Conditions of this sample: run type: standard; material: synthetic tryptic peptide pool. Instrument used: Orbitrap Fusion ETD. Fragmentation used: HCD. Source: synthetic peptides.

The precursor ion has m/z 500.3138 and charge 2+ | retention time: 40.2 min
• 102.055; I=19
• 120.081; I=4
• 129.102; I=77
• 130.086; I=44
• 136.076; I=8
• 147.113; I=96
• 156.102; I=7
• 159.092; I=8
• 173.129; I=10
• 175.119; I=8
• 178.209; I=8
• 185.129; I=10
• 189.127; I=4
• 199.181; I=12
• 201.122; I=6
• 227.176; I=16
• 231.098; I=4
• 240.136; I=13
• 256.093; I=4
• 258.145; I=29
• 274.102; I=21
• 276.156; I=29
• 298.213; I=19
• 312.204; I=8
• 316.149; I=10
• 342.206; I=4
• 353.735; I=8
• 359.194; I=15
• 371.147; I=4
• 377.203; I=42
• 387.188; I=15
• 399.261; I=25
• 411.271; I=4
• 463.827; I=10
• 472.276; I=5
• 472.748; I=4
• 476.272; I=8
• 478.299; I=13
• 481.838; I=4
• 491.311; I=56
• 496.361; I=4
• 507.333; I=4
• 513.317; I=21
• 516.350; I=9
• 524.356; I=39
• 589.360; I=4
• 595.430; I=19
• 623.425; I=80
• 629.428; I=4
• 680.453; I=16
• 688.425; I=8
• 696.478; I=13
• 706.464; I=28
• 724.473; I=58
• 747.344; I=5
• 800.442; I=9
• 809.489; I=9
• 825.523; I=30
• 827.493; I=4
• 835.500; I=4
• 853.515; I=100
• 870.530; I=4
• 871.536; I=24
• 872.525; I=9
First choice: (ac)-LRVLVTEK [probable]
Modifications: acetylation on the N-terminus
Molecular formula: C45H82N12O13
Calculated monoisotopic mass: 998.6124 Da
Explained intensity: 72%
Bond coverage: 7 of 7
Peak assignments:
• 102.055; I=19 immonium E
• 120.081; I=4 n/a
• 129.102; I=77 y1-H2O
• 130.086; I=44 y1-NH3
• 136.076; I=8 n/a
• 147.113; I=96 y1
• 156.102; I=7 b1
• 159.092; I=8 n/a
• 173.129; I=10 int(VT-CO)
• 175.119; I=8 n/a
• 178.209; I=8 n/a
• 185.129; I=10 n/a
• 189.127; I=4 n/a
• 199.181; I=12 n/a
• 201.122; I=6 int(VT)
• 227.176; I=16 n/a
• 231.098; I=4 int(TE)
• 240.136; I=13 n/a
• 256.093; I=4 n/a
• 258.145; I=29 y2-H2O
• 274.102; I=21 n/a
• 276.156; I=29 y2
• 298.213; I=19 n/a
• 312.204; I=8 b2
• 316.149; I=10 n/a
• 342.206; I=4 n/a
• 353.735; I=8 b6-H2O(2+)
• 359.194; I=15 y3-H2O
• 371.147; I=4 n/a
• 377.203; I=42 y3
• 387.188; I=15 n/a
• 399.261; I=25 n/a
• 411.271; I=4 b3
• 463.827; I=10 n/a
• 472.276; I=5 n/a
• 472.748; I=4 n/a
• 476.272; I=8 y4
• 478.299; I=13 n/a
• 481.838; I=4 n/a
• 491.311; I=56 precursor-H2O(2+)
• 496.361; I=4 a4
• 507.333; I=4 b4-NH3
• 513.317; I=21 n/a
• 516.350; I=9 n/a
• 524.356; I=39 b4
• 589.360; I=4 y5
• 595.430; I=19 a5
• 623.425; I=80 b5
• 629.428; I=4 n/a
• 680.453; I=16 n/a
• 688.425; I=8 y6
• 696.478; I=13 a6
• 706.464; I=28 b6-H2O
• 724.473; I=58 b6
• 747.344; I=5 n/a
• 800.442; I=9 n/a
• 809.489; I=9 n/a
• 825.523; I=30 a7
• 827.493; I=4 y7-NH3
• 835.500; I=4 b7-H2O
• 853.515; I=100 b7
• 870.530; I=4 n/a
• 871.536; I=24 n/a
• 872.525; I=9 n/a